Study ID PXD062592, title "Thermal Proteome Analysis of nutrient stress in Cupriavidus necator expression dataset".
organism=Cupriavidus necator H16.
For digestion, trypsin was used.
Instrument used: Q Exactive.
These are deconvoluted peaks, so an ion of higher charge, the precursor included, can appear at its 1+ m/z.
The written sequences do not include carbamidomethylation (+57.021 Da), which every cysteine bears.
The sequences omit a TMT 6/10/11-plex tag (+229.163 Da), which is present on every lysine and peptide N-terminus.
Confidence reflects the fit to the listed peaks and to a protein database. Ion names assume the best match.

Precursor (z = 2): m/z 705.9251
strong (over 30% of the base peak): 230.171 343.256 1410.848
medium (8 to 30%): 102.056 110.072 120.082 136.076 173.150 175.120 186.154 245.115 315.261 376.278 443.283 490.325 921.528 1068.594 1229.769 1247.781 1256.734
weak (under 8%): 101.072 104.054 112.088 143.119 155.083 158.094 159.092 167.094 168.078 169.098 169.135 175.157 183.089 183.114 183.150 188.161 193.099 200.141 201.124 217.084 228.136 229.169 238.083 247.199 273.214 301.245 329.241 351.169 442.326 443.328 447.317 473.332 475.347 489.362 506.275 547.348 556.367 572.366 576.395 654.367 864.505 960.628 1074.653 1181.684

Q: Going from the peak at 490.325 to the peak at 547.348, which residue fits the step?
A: Observed 57.023, residue mass 57.021, matched to glycine (G).

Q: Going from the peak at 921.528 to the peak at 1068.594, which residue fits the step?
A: Taking the difference yields 147.066, in agreement with phenylalanine (F), residue mass 147.068.

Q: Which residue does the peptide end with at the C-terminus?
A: Tyrosine, written Y.

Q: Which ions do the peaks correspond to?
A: 654.367 -> y3 +KDY, 864.505 -> y5 +PI, 921.528 -> y6 +G, 1068.594 -> y7 +F, 343.256 -> b1 +I, 490.325 -> b2 +F, 547.348 -> b3 +G, 1229.769 -> b7, 315.261 -> a1, 1410.848 -> prec, 120.082 -> F immonium, 136.076 -> Y immonium, 230.171 -> whole tag

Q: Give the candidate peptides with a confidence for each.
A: IFGPIKDY [98%]

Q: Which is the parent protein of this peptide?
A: DNA-directed RNA polymerase subunit beta' (rpoC, Q0K607), residues 61 to 68.

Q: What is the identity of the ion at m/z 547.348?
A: m/z 547.348 is identified as b3, representing the first 3 residues (IFG), charge 1+.

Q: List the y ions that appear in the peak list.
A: y3, y5, y6 and y7.

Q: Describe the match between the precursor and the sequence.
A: Calculated m/z 705.9235 implies an error of +2.3 ppm.